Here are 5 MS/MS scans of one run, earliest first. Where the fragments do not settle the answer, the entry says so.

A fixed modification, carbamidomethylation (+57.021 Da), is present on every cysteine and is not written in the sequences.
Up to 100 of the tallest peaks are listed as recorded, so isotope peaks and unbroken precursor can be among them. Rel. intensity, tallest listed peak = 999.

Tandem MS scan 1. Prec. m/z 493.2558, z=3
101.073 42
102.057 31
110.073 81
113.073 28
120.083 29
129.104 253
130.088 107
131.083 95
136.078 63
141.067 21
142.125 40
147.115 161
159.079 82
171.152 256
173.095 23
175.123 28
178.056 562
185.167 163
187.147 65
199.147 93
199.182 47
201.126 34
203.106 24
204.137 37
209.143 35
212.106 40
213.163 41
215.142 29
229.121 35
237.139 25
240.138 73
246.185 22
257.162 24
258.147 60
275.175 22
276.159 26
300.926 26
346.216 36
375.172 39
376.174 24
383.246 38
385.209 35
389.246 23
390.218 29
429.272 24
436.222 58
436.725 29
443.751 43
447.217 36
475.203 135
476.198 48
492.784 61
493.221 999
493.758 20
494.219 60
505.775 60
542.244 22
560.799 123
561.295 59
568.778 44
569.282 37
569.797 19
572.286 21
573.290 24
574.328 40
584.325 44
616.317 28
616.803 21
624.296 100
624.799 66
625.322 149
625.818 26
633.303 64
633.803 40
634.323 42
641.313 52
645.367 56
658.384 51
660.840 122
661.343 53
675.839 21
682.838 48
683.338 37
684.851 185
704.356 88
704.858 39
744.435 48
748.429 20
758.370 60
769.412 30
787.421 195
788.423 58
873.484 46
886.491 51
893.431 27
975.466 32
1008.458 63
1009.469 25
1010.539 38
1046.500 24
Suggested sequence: LVEKDYD(-h2o)DKGWK
Confidence: 65%
Also possible: LVEKDYDD(-h2o)KGWK (prob. 20%)
Localization is not certain.
Annotation under the best match:
  102.06 Imm-E
  129.10 y1-18
  130.09 y1-17
  136.08 Imm-Y
  147.12 y1
  185.17 a2
  213.16 b2
  390.22 y3
  447.22 y7^2+
  568.78 y9^2+
  569.28 y9^2+ isotope
  573.29 b10^2+
  616.32 y5-17
  624.30 y10-18^2+
  624.80 y10-18^2+ isotope
  633.30 y10^2+
  633.80 y10^2+ isotope
  682.84 y11^2+
  683.34 y11^2+ isotope
  893.43 y7
  1008.46 y8
  1009.47 y8 isotope

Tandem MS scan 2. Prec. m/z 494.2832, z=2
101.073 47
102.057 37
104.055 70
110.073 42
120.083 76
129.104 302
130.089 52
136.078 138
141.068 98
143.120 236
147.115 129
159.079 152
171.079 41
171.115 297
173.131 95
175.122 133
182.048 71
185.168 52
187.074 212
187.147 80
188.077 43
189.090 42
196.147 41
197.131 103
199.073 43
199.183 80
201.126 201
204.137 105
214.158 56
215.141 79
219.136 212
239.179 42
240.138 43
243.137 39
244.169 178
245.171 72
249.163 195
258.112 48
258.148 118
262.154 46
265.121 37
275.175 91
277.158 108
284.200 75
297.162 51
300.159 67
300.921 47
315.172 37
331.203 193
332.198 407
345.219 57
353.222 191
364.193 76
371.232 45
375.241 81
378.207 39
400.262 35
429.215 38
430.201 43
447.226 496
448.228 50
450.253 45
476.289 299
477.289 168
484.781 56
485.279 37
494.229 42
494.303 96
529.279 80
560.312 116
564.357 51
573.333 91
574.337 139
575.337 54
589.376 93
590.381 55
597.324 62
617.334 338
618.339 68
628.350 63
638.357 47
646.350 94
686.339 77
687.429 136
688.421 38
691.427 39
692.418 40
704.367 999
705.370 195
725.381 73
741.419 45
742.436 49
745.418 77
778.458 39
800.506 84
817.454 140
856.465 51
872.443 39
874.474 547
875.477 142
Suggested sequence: IGISGLN(deam)GAGK
Confidence: 99%
Modified residues: deamidation on N7; Precursor mass error: +12.3 ppm; Explained intensity: 50%
Annotation:
  129.10 y1-18
  130.09 y1-17
  143.12 a2
  147.12 y1
  171.12 b2
  173.13 internal IS-28
  201.13 internal IS
  204.14 y2
  258.15 y3-17
  275.18 y3
  284.20 b3
  315.17 y4-17
  332.20 y4
  353.22 b4-18
  371.23 b4
  430.20 y5-17
  447.23 y5
  448.23 y5 isotope
  560.31 y6
  617.33 y7
  618.34 y7 isotope
  638.36 b7-18
  704.37 y8
  705.37 y8 isotope
  817.45 y9
  856.47 y10-18
  874.47 y10
  875.48 y10 isotope

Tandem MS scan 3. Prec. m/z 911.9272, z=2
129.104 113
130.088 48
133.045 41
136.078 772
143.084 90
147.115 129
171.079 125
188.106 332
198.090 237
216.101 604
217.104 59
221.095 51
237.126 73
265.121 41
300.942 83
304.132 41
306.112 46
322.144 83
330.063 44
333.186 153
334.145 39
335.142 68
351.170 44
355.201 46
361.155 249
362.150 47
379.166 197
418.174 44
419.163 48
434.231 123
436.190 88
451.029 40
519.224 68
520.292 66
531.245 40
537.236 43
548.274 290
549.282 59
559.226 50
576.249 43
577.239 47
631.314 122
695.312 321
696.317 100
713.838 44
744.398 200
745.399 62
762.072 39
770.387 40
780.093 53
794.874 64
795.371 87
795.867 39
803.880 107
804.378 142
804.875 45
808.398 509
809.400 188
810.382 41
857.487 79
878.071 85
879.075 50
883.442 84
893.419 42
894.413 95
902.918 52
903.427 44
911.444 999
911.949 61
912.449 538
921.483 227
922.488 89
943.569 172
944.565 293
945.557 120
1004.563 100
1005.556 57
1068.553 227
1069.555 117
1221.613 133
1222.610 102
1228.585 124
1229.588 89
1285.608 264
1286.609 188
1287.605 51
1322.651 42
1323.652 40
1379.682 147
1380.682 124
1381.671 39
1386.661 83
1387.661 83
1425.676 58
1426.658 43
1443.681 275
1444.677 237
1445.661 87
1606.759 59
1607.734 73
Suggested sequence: NTYGTGCFILM(ox)NTGEK isolated at M+1
Confidence: 99%
Modified residues: oxidation on M11; Explained intensity: 69%
Annotation:
  129.10 y1-18
  130.09 y1-17
  133.05 Imm-C(cam)
  136.08 Imm-Y
  147.12 y1
  188.11 a2
  198.09 b2-18
  216.10 b2
  217.10 b2 isotope
  221.10 internal YG
  237.13 internal TY-28
  265.12 internal TY
  304.13 internal TYG-18
  322.14 internal TYG
  351.17 a3
  361.16 b3-18
  379.17 b3
  418.17 b4-18
  419.16 b4-17
  434.23 y4
  436.19 b4
  519.22 b5-18
  531.25 y5-17
  537.24 b5
  548.27 y5
  549.28 y5 isotope
  576.25 b6-18
  577.24 b6-17
  631.31 y6-64
  695.31 y6
  696.32 y6 isotope
  744.40 y7-64
  745.40 y7-64 isotope
  794.87 y14-18^2+
  795.37 y14-18^2+ isotope
  795.87 y14-18^2+ 2nd isotope
  803.88 y14^2+
  804.38 y14^2+ isotope
  804.88 y14^2+ 2nd isotope
  808.40 y7
  809.40 y7 isotope
  857.49 y8-64
  902.92 precursor-17^2+
  903.43 precursor-17^2+ isotope
  921.48 y8
  922.49 y8 isotope
  1068.55 y9
  1069.56 y9 isotope
  1221.61 y11-64
  1222.61 y11-64 isotope
  1228.59 y10
  1229.59 y10 isotope
  1285.61 y11
  1286.61 y11 isotope
  1287.61 y11 2nd isotope
  1322.65 y12-64
  1323.65 y12-64 isotope
  1379.68 y13-64
  1380.68 y13-64 isotope
  1386.66 y12
  1387.66 y12 isotope
  1425.68 y13-18
  1426.66 y13-17
  1443.68 y13
  1444.68 y13 isotope
  1606.76 y14

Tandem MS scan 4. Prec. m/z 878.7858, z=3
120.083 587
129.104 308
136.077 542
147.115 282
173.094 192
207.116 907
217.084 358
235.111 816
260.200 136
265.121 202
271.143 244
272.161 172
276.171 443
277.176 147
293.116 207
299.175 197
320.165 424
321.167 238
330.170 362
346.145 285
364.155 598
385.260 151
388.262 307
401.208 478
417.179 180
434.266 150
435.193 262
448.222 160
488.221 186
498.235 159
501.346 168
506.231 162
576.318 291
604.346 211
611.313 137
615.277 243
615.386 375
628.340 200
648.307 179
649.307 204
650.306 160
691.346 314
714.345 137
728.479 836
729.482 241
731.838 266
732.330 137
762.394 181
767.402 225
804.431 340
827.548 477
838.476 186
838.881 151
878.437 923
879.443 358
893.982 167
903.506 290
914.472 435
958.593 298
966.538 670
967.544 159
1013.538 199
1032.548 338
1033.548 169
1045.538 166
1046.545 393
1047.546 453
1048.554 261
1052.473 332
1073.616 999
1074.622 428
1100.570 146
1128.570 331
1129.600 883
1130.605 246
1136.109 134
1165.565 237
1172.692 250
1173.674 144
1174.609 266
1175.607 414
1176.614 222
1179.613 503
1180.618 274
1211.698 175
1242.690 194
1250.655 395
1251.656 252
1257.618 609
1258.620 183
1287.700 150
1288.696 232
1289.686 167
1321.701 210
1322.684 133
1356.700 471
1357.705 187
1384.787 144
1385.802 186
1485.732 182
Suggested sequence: AYEANDAIKN(deam)GANEVDMVINIGALK
Confidence: 75%
Also possible: AYEANDAIKNGAN(deam)EVDMVINIGALK (prob. 15%)
Localization is not certain.
Annotation under the best match:
  129.10 y1-18
  136.08 Imm-Y
  147.12 y1
  207.12 a2
  235.11 b2
  260.20 y2
  346.15 b3-18
  364.16 b3
  388.26 y4
  417.18 b4-18
  435.19 b4
  501.35 y5
  615.39 y6
  728.48 y7
  729.48 y7 isotope
  731.84 b14^2+
  827.55 y8
  838.88 b16^2+
  893.98 y17^2+
  958.59 y9
  1073.62 y10
  1074.62 y10 isotope
  1100.57 y21^2+
  1136.11 y22^2+
  1172.69 y11

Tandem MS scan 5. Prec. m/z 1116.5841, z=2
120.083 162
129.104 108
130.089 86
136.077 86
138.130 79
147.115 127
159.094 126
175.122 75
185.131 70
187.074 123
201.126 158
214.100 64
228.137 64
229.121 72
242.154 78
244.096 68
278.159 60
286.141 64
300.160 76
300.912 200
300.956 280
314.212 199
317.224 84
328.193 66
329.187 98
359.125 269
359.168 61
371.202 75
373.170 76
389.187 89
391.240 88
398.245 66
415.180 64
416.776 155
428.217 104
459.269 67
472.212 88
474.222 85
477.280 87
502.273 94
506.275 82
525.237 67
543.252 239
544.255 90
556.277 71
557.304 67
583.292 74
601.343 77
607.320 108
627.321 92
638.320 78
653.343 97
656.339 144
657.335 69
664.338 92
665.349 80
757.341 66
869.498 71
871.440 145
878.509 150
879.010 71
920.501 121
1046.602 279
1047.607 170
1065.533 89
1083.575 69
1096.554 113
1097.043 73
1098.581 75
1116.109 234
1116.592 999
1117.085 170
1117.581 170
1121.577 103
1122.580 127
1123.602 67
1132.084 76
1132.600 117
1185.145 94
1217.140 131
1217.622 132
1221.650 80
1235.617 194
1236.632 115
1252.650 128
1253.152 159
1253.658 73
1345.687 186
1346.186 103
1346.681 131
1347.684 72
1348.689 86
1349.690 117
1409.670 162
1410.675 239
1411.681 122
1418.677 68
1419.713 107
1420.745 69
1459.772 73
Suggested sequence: SLIYFSTAIN(deam)SNGPIFDIMK
Confidence: 50%
Also possible: SLIYFSTAINSN(deam)GPIFDIMK (prob. 35%); SLIYFSTAINSNGPIFDIMK isolated at M+1 (prob. 5%)
The extra dalton could be deamidation or an isotope peak.
Annotation under the best match:
  120.08 Imm-F
  129.10 y1-18
  130.09 y1-17
  136.08 Imm-Y
  147.12 y1
  201.13 b2
  278.16 y2
  314.21 b3
  391.24 y3
  459.27 b4-18
  477.28 b4
  506.28 y4
  653.34 y5
  920.50 y8
  1121.58 y10
  1122.58 y10 isotope
  1349.69 y12
  1420.75 y13

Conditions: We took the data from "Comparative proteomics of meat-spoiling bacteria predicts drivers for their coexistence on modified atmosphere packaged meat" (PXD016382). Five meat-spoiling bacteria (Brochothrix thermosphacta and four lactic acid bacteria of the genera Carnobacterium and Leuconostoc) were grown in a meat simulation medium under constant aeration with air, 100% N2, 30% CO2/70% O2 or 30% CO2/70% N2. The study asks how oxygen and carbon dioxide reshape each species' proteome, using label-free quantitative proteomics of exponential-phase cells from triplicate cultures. The sample: material: bacterial cells; medium: meat simulation medium; time: exponential growth phase. For digestion, trypsin was used. Instrument = Q Exactive HF-X; fragmentation = HCD.